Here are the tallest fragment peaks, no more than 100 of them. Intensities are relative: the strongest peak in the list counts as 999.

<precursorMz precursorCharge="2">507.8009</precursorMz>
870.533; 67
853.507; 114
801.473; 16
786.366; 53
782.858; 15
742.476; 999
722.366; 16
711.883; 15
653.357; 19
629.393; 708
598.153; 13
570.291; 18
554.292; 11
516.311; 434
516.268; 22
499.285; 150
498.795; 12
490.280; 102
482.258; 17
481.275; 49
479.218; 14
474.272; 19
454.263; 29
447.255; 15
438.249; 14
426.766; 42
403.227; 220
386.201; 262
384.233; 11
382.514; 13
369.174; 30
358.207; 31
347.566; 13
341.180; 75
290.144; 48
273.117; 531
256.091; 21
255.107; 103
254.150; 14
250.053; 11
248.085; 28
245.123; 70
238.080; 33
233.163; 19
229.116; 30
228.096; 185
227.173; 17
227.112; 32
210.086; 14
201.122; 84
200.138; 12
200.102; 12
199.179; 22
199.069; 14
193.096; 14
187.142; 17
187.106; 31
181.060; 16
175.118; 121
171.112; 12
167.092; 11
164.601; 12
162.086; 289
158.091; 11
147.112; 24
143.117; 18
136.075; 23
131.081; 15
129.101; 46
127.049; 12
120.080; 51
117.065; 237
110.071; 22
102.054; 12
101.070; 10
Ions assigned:
mz,ion
175.118,y1 +R
290.144,y2 +D
403.227,y3 +L
516.311,y4 +I
629.393,y5 +L
742.476,y6 +L
870.533,y7 +Q
273.117,b2 +[+57.0215]-SQ
386.201,b3 +L
499.285,b4 +L
158.091,y1-17
853.507,y7-17
426.766,y7-18^2+
255.107,b2-18
256.091,b2-17
369.174,b3-17
481.275,b4-18
482.258,b4-17
117.065,a1
245.123,a2
358.207,a3
498.795,prec-18^2+
199.179,internal LL-28
201.122,internal LD-28
227.173,internal LL
229.116,internal LD
101.070,imm. Q
Top candidate: [+57.0215]-SQLLILDR - 0.80
Neutral mass: 1013.587 Da

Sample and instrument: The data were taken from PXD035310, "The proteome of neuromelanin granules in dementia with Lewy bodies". Sample organism: Homo sapiens. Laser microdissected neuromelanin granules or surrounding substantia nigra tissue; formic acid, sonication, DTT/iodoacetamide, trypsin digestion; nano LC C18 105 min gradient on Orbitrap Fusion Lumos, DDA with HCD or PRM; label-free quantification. Protease: trypsin. The fragmentation method was HCD, and the measurements were made on Orbitrap Fusion Lumos.